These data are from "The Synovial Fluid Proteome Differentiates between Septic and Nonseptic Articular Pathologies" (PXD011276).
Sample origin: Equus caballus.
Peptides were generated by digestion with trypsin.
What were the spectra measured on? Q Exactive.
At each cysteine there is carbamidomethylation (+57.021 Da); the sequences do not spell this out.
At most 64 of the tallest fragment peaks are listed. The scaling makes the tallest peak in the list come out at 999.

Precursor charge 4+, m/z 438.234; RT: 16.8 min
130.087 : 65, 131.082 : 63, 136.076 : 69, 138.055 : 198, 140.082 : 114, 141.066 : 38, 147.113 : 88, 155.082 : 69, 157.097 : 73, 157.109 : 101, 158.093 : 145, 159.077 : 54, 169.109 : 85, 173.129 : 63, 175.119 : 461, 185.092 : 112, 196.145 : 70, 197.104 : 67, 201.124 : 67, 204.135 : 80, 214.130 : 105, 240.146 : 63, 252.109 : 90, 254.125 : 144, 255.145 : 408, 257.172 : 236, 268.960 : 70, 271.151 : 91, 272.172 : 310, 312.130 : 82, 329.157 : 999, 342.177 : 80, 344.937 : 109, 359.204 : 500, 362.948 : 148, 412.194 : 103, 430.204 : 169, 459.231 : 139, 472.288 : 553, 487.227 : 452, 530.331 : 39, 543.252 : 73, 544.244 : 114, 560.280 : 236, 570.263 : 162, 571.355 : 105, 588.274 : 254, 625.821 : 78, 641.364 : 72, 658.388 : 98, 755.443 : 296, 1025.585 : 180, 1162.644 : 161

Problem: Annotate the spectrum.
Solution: 175.119 = y1, 272.172 = y2, 359.204 = y3, 472.288 = y4, 571.355 = y5, 658.388 = y6, 755.443 = y7, 1025.585 = y9, 1162.644 = y10, 214.130 = b2, 329.157 = b3, 430.204 = b4, 487.227 = b5, 588.274 = b6, 157.109 = y1-H2O, 158.093 = y1-NH3, 255.145 = y2-NH3, 342.177 = y3-NH3, 641.364 = y6-NH3, 197.104 = b2-NH3, 312.130 = b3-NH3, 412.194 = b4-H2O, 570.263 = b6-H2O, 459.231 = a5, 560.280 = a6, 131.082 = internal TG-CO, 141.066 = internal TG-H2O, 157.097 = internal PS-CO, 159.077 = internal TG, 173.129 = internal LS-CO, 185.092 = internal PS, 201.124 = internal LS, 252.109 = internal HN, 271.151 = internal NR

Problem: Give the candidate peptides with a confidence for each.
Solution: RGDTGTHNRPSVLSPR [0.99]

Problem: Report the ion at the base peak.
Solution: The annotation at m/z 329.157 is b3, which stands for the first 3 residues (RGD), charge 1+.

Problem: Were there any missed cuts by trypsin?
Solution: Missed after R1; count 1.

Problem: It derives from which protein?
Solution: Nidogen-1 (NID1, F6XH19), residues 339 to 354.